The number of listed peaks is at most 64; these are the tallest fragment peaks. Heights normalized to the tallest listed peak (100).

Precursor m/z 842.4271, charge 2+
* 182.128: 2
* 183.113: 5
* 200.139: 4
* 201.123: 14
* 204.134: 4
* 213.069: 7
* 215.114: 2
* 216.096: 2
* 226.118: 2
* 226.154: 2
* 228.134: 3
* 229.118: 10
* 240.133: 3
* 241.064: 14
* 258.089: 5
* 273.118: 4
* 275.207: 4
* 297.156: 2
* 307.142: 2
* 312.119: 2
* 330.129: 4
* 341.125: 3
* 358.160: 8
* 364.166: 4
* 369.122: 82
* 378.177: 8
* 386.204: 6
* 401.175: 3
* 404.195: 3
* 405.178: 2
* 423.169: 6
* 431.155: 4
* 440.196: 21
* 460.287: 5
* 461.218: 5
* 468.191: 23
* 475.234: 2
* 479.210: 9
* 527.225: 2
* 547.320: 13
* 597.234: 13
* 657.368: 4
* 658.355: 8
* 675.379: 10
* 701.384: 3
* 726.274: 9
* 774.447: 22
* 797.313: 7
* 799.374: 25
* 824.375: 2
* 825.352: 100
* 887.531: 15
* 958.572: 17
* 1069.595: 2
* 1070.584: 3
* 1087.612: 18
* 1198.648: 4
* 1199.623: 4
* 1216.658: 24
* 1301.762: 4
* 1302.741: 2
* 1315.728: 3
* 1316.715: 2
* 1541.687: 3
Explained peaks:
QV-CO internal	200.139
VE-CO internal	201.123
a2	213.069
QS internal	216.096
PQ internal	226.118
QV internal	228.134
VE internal	229.118
b2	241.064
QSG internal	273.118
y2	275.207
EEA-H2O internal	312.119
EEA internal	330.129
a3	341.125
VEE internal	358.160
b3	369.122
QSGQ internal	401.175
a4	440.196
y4	460.287
b4	468.191
y5	547.320
b5	597.234
y6-H2O	657.368
y6	675.379
b6	726.274
y7	774.447
b7	797.313
y8	887.531
y9	958.572
y10-H2O	1069.595
y10-NH3	1070.584
y10	1087.612
y11-H2O	1198.648
y11-NH3	1199.623
y11	1216.658
y12	1315.728
Ranking:
#1 C[Pyro-carbamidomethyl]PQVEEAIVQSGQKK, moderate
Observed mass: 1682.840 Da

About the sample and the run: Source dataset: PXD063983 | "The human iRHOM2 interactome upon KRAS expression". The sample material stems from Homo sapiens. Conditions of this sample: material: cells (anti-HA immunoprecipitate); genotype: HA-iRhom2 wild type; treatment: GFP control; medium: DMEM high glucose with 10% FBS; extract: anti-HA pull-down, on-bead tryptic digest. Proteins were proteolysed with trypsin. The fragmentation method was HCD, and the measurements were made on Q Exactive.